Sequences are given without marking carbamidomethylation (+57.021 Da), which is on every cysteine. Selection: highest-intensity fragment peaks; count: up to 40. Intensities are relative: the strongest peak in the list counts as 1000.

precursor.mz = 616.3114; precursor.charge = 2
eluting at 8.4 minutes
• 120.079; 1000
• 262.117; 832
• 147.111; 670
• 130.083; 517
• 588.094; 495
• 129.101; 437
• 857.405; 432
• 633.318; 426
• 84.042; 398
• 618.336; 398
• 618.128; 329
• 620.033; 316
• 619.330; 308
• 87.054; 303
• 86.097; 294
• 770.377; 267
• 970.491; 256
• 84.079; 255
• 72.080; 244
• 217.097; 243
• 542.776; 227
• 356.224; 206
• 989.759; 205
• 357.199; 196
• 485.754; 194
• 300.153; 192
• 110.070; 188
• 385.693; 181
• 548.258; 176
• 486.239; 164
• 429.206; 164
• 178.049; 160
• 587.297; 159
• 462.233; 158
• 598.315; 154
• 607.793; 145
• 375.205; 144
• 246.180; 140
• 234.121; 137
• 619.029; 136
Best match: FNLSHGSDQVK (99%)
PTMs: none | Elemental formula: C53H82N16O18 | Precursor error: +7.3 ppm | Intensity explained: 63% | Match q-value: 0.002 | Observed mass: 1230.608 Da | Cleavage: one end was not made by the enzyme
Ion assignments: 72.08 is immonium V; 84.08 is immonium K-NH3; 86.10 is immonium L/I; 87.05 is immonium N; 110.07 is immonium H; 120.08 is immonium F; 129.10 is y1-H2O+; 147.11 is y1+; 234.12 is a2+; 246.18 is y2+; 262.12 is b2+; 300.15 is b5++; 357.20 is b3-H2O+; 375.21 is b3+; 385.69 is y7++; 429.21 is y8++; 462.23 is b4+; 485.75 is y9++; 542.78 is y10++; 607.79 is parent-NH3++; 633.32 is y6+; 770.38 is y7+; 857.41 is y8+; 970.49 is y9+

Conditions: Taxonomy: Sus scrofa domesticus. Digestion was done with trypsin. Fragmented using CID.